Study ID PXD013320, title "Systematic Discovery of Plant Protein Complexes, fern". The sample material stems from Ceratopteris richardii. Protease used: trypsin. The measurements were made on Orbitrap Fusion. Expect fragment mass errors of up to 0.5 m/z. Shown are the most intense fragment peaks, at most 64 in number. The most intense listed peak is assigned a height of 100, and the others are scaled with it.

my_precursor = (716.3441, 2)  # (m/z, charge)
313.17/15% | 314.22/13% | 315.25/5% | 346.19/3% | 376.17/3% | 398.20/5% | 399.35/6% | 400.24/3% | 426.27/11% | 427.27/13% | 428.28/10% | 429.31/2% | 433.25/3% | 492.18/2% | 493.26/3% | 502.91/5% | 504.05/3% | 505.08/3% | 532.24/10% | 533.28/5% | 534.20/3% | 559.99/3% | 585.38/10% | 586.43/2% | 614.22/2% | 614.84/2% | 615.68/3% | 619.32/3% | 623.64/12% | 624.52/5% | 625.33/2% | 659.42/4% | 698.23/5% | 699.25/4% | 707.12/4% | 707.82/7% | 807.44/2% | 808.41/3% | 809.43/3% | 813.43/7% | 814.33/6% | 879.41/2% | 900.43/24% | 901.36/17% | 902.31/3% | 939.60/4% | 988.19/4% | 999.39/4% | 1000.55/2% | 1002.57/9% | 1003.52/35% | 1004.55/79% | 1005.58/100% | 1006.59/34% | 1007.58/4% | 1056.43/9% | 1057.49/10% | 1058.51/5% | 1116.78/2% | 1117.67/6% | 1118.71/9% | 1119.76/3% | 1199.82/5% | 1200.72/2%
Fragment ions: b3 at 376.17, b4 at 433.25, b5 at 532.24, y11²⁺ at 585.38, b6 at 619.32, y7 at 813.43, b8 at 879.41, y8 at 900.43, y8 13C at 901.36, y9 at 999.39, y9 13C at 1000.55, y10 at 1056.43
Interpretation: DFLGVSPYSFDGK (90%)
Elemental formula: C67H94N14O21
Backbone bonds with an ion: 6 of 12
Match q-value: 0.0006
Source protein: Large ribosomal subunit protein uL5c (KP509_16G001900, A0A8T2SZ40)
Neutral mass: 1430.674 Da